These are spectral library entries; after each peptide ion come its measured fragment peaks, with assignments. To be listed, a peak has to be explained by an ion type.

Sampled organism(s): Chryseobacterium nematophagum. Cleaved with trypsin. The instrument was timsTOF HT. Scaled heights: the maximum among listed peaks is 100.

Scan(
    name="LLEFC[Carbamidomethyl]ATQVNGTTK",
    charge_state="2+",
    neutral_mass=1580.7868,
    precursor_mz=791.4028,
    mz_array=np.array([227.176,349.209,356.216,406.232,503.290,508.186,520.272,619.347,730.370,747.401,817.391,835.403,848.447,919.483,1079.512,1226.579,1337.610,1355.623]),
    intensity_array=np.array([7,14,10,12,23,8,50,34,9,43,9,9,59,75,67,100,8,55]),
    label=["b2","y3","b3","y4","b4","EFC[Carbamidomethyl]A internal","y5","y6","y7-NH3","y7","b7-H2O","b7","y8","y9","y10","y11","y12-H2O","y12"]
)
Estimated probability: 0.99